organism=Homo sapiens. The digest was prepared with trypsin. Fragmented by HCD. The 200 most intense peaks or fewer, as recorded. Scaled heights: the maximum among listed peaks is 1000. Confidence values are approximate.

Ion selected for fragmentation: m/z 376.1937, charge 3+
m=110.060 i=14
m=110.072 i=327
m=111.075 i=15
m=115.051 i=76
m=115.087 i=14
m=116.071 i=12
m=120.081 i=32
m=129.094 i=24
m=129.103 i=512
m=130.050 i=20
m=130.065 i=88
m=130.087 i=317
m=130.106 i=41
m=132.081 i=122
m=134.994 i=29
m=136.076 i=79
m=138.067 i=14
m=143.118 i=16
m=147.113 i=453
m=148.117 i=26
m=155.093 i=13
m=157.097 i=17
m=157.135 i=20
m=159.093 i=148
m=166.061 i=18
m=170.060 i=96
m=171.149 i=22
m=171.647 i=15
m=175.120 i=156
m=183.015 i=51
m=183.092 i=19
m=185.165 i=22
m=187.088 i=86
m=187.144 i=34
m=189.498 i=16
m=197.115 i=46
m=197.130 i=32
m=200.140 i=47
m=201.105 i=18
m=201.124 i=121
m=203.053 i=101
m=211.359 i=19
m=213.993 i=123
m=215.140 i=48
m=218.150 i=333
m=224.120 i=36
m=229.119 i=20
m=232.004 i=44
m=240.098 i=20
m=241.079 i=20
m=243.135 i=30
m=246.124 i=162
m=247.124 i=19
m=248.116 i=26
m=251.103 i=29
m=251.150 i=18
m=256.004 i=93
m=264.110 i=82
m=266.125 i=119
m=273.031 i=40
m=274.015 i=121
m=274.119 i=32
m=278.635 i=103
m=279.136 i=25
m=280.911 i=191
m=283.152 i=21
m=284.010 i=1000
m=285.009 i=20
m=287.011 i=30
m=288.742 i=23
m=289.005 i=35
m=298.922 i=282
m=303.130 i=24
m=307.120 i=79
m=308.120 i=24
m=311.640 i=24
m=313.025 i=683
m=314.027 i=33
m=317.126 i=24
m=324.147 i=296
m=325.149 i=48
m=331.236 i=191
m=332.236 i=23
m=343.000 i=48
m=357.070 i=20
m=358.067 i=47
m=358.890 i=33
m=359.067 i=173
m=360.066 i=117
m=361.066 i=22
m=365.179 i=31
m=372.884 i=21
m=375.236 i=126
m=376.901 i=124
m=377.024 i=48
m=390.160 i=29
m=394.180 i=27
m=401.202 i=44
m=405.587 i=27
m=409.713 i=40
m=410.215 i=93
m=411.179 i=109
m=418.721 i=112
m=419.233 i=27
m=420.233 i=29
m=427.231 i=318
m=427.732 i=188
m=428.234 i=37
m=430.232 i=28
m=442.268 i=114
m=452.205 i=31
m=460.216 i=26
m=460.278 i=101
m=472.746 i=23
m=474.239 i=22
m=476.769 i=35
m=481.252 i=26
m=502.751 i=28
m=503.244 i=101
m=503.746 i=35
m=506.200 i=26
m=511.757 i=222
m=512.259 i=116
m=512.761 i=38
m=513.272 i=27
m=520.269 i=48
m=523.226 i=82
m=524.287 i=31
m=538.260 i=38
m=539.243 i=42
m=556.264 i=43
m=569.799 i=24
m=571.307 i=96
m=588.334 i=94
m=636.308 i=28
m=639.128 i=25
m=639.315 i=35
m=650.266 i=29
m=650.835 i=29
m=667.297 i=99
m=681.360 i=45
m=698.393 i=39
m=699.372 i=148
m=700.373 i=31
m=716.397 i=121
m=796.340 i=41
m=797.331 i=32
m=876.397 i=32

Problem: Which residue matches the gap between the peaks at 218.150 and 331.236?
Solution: The residue matching the gap of 113.086 is leucine or isoleucine (L/I), residue mass 113.084.

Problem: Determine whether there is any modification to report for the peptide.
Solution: None.

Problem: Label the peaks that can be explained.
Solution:
110.072 imm H
111.075 imm H isotope
129.103 y1-18
130.087 y1-17
147.113 y1
148.117 y1 isotope
159.093 imm W
200.140 y2-18
201.124 y2-17
218.150 y2
246.124 a2
274.119 b2
331.236 y3
332.236 y3 isotope
390.160 b6-17^2
411.179 b3
418.721 y7-17^2
427.231 y7^2
427.732 y7^2 isotope
428.234 y7^2 2nd isotope
442.268 y4-18
452.205 int(WHQ)
460.278 y4
511.757 y8-17^2
512.259 y8-17^2 isotope
512.761 y8-17^2 2nd isotope
520.269 y8^2
523.226 int(HQQE)
539.243 b4
571.307 y5-17
588.334 y5
650.266 b5-17
667.297 b5
699.372 y6-17
700.373 y6-17 isotope
716.397 y6
796.340 b6

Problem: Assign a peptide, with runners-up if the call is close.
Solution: {"SWHQQELAK": 0.99}

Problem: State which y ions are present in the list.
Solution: y1, y2, y3, y4, y5, y6, y7 and y8.

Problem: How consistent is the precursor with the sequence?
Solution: The calculated m/z comes out at 376.1928, for an error of +2.3 ppm.